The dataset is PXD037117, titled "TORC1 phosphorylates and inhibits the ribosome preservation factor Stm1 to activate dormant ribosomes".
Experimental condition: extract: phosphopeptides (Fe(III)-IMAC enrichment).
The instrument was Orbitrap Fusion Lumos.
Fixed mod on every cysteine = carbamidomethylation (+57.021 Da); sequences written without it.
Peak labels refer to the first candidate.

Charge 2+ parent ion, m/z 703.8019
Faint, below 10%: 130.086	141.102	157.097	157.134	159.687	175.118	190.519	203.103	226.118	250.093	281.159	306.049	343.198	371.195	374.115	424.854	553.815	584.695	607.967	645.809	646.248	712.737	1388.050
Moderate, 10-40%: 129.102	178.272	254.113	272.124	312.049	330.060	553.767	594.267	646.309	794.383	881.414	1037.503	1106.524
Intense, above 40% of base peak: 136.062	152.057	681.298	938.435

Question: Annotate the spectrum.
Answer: y1 (175.118) | y5 (594.267) | y6 (681.298) | y7 (794.383) | y8 (881.414) | y9 (938.435) | y10 (1037.503) | b2 (203.103) | y11-98 (1106.524) | y11-98^2+ (553.767) | b3-98 (272.124) | b4-98 (371.195)

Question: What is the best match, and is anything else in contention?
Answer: TTS[+79.9663]VGSLSSMSNR - 99%

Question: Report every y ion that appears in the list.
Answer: y1, y5, y6, y7, y8, y9 and y10.